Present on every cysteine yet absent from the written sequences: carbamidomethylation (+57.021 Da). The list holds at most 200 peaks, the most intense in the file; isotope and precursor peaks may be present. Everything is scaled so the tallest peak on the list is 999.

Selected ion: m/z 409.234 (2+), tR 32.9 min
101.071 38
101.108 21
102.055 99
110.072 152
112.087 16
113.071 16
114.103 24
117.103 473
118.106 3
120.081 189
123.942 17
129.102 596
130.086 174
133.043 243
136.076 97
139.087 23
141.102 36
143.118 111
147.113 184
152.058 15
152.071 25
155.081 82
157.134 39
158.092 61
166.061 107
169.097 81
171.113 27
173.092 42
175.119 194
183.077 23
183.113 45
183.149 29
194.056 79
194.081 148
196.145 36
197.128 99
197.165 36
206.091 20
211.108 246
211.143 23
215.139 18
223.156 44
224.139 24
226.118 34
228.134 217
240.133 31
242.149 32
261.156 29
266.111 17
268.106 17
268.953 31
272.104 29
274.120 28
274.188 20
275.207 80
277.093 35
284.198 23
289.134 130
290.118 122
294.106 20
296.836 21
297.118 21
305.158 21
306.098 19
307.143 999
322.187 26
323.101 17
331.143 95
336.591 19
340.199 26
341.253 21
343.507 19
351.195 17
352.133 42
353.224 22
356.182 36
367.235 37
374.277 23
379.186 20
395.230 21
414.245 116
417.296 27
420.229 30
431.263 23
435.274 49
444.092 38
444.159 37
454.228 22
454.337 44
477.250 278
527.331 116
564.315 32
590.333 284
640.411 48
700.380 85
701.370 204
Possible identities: {"VQLGICK": "99%"}
Mods: only the fixed ones | Formula: C35H64N10O10S | Calculated mass: 816.4528 Da | Cleavages seen: 5 of 6 | Observed mass: 816.453 Da
Fragment annotation: 101.071 -> imm. Q, 101.108 -> imm. K, 129.102 -> y1-H2O, 130.086 -> y1-NH3, 133.043 -> imm. C(cam), 147.113 -> y1, 211.108 -> b2-NH3, 228.134 -> b2, 284.198 -> internal-LGI, 289.134 -> y2-H2O, 290.118 -> y2-NH3, 307.143 -> y2, 331.143 -> internal-GIC, 420.229 -> y3, 477.250 -> y4, 590.333 -> y5, 701.370 -> y6-NH3

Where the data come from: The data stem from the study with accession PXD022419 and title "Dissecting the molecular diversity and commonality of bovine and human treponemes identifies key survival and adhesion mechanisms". The sample: material: cell pellet. The proteins had been digested by trypsin. Instrument | Q Exactive.